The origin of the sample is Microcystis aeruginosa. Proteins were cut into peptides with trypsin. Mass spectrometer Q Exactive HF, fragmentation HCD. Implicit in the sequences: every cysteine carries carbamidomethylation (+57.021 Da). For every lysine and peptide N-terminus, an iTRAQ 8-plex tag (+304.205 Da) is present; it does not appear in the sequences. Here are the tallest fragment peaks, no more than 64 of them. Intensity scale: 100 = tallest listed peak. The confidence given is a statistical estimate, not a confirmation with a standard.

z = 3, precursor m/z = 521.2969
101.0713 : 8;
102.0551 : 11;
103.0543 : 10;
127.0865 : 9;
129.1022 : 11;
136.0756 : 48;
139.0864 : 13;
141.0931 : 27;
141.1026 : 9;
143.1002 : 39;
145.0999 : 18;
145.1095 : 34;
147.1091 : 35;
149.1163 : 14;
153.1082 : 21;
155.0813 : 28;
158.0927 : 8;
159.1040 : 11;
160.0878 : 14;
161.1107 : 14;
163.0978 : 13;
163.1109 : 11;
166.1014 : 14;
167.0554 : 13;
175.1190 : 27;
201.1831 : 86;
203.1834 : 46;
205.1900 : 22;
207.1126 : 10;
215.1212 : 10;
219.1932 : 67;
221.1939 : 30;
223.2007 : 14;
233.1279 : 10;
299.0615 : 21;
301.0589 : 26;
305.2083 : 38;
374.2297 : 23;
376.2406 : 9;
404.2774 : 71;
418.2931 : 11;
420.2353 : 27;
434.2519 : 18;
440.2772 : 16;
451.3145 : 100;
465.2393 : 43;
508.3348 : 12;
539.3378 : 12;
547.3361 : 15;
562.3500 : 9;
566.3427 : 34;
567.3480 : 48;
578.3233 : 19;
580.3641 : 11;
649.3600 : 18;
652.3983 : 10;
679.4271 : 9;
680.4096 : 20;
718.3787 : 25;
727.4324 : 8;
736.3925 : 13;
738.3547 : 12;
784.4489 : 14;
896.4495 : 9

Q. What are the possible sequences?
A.
* CLASFIDK - 0.99

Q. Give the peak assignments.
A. cleaved tag = 305.2083, y_1 = 451.3145, b_1 = 465.2393, y_2 = 566.3427, b_2 = 578.3233, b_3 = 649.3600, y_3 = 679.4271, b_4-H2O = 718.3787, b_4 = 736.3925